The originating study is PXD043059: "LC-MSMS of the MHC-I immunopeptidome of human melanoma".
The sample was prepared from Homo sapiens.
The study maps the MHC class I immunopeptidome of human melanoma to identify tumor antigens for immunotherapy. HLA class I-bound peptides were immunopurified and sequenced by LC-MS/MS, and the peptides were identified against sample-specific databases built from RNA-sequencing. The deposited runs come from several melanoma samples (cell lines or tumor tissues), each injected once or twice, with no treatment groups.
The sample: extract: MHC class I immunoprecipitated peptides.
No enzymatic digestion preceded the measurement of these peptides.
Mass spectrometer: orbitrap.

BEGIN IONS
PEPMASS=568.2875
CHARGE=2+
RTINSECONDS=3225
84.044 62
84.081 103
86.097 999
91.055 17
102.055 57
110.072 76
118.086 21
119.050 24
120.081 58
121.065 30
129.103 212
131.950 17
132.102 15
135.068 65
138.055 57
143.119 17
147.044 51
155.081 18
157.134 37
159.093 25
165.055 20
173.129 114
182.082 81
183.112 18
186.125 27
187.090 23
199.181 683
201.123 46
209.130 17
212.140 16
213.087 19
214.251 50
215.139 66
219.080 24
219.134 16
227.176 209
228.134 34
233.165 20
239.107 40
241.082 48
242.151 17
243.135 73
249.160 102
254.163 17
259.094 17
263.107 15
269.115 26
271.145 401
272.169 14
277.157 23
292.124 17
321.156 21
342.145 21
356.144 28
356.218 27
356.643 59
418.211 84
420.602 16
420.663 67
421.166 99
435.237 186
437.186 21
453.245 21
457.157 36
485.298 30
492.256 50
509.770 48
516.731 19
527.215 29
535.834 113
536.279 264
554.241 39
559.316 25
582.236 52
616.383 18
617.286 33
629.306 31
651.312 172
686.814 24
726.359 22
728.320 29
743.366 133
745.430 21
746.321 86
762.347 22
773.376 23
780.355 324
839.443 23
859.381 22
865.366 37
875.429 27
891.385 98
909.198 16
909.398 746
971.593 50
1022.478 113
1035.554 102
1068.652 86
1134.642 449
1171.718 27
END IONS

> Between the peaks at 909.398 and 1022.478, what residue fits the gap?
Subtraction gives 113.080, which matches the residue mass of leucine or isoleucine (L/I) (113.084).

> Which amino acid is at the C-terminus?
It is tyrosine (Y).

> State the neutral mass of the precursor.
First m/z − 1.00728, then × 2: 1134.560 Da.

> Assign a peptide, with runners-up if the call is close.
LLEEDTPRY - 99%

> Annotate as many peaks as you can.
imm E-H2O = 84.04, imm L/I = 86.10, imm E = 102.06, y1+ = 182.08, a2+ = 199.18, int. LE-CO = 215.14, b2+ = 227.18, int. EE-H2O = 241.08, int. LE = 243.14, int. PR = 254.16, int. EE = 259.09, y2-NH3+ = 321.16, b3+ = 356.22, y3-NH3+ = 418.21, y3+ = 435.24, y4+ = 536.28, y5+ = 651.31, y6-H2O+ = 762.35, y6+ = 780.36, y7-H2O+ = 891.39, y7+ = 909.40, y8+ = 1022.48

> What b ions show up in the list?
b2 and b3.

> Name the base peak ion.
m/z 86.097 is due to imm L/I, that is, the immonium ion of leucine or isoleucine.

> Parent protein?
Supervillin (SVIL, O95425), residues 34 to 42.